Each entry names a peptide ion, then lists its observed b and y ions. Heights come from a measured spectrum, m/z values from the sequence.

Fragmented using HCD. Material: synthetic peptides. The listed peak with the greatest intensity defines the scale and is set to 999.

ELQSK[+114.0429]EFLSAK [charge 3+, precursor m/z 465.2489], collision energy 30
147.113 / 390 y1
209.637 / 20 y4^2+
218.150 / 310 y2
243.134 / 90 b2
283.171 / 60 y5^2+
305.182 / 999 y3
371.193 / 30 b3
418.266 / 749 y4
468.761 / 160 y7^2+
512.277 / 270 y8^2+
565.334 / 819 y5
576.306 / 30 y9^2+
632.848 / 20 y10^2+
694.377 / 749 y6
700.362 / 20 b5
936.515 / 30 y7
1023.547 / 30 y8

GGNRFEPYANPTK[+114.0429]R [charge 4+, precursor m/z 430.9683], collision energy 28
115.050 / 170 b2
175.119 / 110 y1
193.101 / 60 b4^2+
229.093 / 10 b3
266.635 / 40 b5^2+
308.182 / 589 y4^2+
331.156 / 240 b6^2+
354.189 / 120 y8^3+
365.204 / 70 y5^2+
379.683 / 180 b7^2+
385.194 / 390 b4
400.722 / 30 y6^2+
417.257 / 350 y2
461.214 / 60 b8^2+
482.254 / 100 y7^2+
496.733 / 90 b9^2+
518.305 / 200 y3
530.780 / 999 y8^2+
532.263 / 350 b5
536.274 / 30 y12^3+
553.754 / 20 b10^2+
615.357 / 939 y4
661.305 / 599 b6
729.400 / 290 y5
758.358 / 10 b7
800.437 / 430 y6
921.421 / 20 b8
963.501 / 150 y7
992.458 / 30 b9

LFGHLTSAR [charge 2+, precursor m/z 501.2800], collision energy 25
175.119 / 80 y1
246.156 / 20 y2
261.160 / 150 b2
318.181 / 40 b3
333.188 / 70 y3
342.693 / 400 y6^2+
371.204 / 999 y7^2+
434.236 / 370 y4
444.738 / 839 y8^2+
455.240 / 210 b4
547.320 / 490 y5
568.324 / 140 b5
669.372 / 30 b6
684.379 / 100 y6
741.400 / 709 y7
756.404 / 20 b7
827.441 / 20 b8
888.469 / 80 y8